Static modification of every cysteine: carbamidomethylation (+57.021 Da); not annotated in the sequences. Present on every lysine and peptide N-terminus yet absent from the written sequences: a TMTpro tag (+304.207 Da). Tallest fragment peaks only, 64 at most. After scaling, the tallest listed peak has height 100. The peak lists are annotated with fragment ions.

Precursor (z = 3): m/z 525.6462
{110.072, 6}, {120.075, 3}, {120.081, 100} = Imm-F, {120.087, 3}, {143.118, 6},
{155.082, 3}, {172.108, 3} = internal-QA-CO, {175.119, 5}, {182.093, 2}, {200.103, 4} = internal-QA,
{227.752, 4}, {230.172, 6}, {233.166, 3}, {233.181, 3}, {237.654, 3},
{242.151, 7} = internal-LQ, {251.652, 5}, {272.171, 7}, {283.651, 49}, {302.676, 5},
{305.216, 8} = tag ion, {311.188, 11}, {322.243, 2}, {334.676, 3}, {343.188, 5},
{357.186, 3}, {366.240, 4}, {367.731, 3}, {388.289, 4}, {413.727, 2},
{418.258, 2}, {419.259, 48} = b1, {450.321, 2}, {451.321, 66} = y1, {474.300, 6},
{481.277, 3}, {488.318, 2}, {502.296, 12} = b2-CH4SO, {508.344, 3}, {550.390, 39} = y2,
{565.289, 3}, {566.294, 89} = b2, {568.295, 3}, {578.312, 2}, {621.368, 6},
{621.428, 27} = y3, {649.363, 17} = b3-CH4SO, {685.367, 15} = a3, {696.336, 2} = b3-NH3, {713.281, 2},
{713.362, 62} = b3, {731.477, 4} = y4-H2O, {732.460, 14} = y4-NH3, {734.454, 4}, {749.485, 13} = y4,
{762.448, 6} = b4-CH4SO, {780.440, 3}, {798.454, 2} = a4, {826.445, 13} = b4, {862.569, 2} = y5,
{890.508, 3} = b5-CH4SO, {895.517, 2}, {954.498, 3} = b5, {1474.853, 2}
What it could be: {"NM[+15.9949]FLQAVK": 0.99}
Mods: oxidation on M2 | Molecular formula: C59[13C]14H121N13[15N]4O18S | Theoretical neutral mass: 1573.9147 Da | Precursor mass error: +1.3 ppm | Bond coverage: 7 of 7 | From protein: Protein diaphanous homolog 1 (DIAPH1, O60610) | Protein positions: 1143-1150 | Order not fixed by the main ion series: none

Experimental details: Taxonomy: Homo sapiens. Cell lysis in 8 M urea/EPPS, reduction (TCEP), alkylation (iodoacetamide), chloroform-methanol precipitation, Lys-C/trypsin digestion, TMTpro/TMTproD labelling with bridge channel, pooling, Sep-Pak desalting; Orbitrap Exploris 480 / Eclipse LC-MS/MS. The sample: material: cells. enzyme=trypsin. Fragmented by HCD.